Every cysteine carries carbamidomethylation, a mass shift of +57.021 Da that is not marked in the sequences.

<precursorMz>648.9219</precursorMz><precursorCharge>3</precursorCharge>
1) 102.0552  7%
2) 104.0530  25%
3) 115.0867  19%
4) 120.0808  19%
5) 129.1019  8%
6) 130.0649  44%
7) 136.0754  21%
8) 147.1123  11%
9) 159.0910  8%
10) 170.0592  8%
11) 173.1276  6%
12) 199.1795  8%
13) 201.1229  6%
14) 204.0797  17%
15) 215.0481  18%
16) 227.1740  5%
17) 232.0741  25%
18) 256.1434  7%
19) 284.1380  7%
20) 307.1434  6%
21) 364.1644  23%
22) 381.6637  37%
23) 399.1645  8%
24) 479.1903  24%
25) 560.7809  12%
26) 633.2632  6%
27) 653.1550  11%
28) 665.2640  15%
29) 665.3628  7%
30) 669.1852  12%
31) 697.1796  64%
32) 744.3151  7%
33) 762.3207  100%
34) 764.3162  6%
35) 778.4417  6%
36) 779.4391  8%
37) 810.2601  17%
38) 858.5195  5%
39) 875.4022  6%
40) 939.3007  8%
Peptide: ACPTDVLEMIPWDGCK with an iron(III) ion in place of three protons (+52.911 Da) (unlocalised) (strong, 90%)
Assigned peaks: imm E = 102.0552 | imm M = 104.0530 | y1-H2O = 129.1019 | y1 = 147.1123 | imm W = 159.0910 | a2 = 204.0797 | b2 = 232.0741 | int. PW-CO = 256.1434 | int. PW = 284.1380 | y2 = 307.1434 | y3 = 364.1644 | y6 2+ = 381.6637 | int. PWD = 399.1645 | y4 = 479.1903 | y5 = 665.2640 | a6 = 669.1852 | b6 = 697.1796 | y6-H2O = 744.3151 | y6 = 762.3207 | b7 = 810.2601 | y7 = 875.4022 | b8 = 939.3007

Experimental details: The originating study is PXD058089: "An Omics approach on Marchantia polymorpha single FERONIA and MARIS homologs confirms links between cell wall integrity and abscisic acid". Sample from Marchantia polymorpha. Experimental condition: run type: fraction series; material: thallus with rhizoids; pooled conditions: Tak-1, Tak-2, Mpfer-1, Mpmri-1; extract: strong cation exchange fractionation; fraction: SCX fraction 6. The digest was prepared with trypsin. The instrument in this experiment was Q Exactive Plus; ions were fragmented by HCD.